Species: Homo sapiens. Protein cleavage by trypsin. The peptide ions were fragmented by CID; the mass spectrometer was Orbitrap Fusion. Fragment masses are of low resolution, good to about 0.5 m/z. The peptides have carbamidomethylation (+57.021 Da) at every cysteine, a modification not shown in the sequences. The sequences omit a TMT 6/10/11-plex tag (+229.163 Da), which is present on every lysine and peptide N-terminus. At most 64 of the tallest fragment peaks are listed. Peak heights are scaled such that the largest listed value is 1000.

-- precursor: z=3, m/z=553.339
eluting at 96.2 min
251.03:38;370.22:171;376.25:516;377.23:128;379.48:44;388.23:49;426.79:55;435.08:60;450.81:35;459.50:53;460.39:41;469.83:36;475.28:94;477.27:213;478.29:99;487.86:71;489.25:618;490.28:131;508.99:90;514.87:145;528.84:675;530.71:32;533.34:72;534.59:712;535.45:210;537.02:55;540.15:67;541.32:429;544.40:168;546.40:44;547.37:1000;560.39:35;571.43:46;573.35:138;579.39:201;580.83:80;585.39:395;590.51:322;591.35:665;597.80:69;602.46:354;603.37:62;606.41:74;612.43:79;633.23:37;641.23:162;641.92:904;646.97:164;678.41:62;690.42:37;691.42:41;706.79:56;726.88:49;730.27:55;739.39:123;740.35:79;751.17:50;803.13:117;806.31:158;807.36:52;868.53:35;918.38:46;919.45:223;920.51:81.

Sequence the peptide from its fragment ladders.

Precursor at m/z 553.339 and 3+, hence neutral mass 1656.995 Da.

From a start of water plus a proton (19.018), the y ions read from the C-terminal end:
y1 376.25: +357.23 = K(+229.16)
y2 489.25: +113.00 = L/I
y3 602.46: +113.21 = L/I
y4 739.39: +136.93 = H
From the last y ion to the whole peptide (MH+): 918.61 = a gap that this step does not resolve

Starting from a proton (1.007), the b series reads from the N-terminus:
b 579.39: +578.38 = perhaps W + Y, after taking off the terminal +229.16 (order unknown)
b 678.41: +99.02 = V
b 806.31: +127.90 = Q
b 919.45: +113.14 = L/I

Partial sequence: <578.38>VQLHLLK. Read L as L or I.

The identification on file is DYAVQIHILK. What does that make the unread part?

Gap 578.38 -> [TMT6plex]-DYA (578.290)
The peptide's calculated mass is 1656.997 Da.

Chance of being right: 0.99
Fragment matches:
370.22  y4^2+
376.25  y1
377.23  y1 13C
426.79  y5^2+
489.25  y2
490.28  y2 13C
528.84  b7^2+
547.37  p-18^3+
579.39  b3
585.39  b8^2+
602.46  y3
603.37  y3 13C
641.92  b9^2+
678.41  b4
739.39  y4
806.31  b5
807.36  b5 13C
919.45  b6
920.51  b6 13C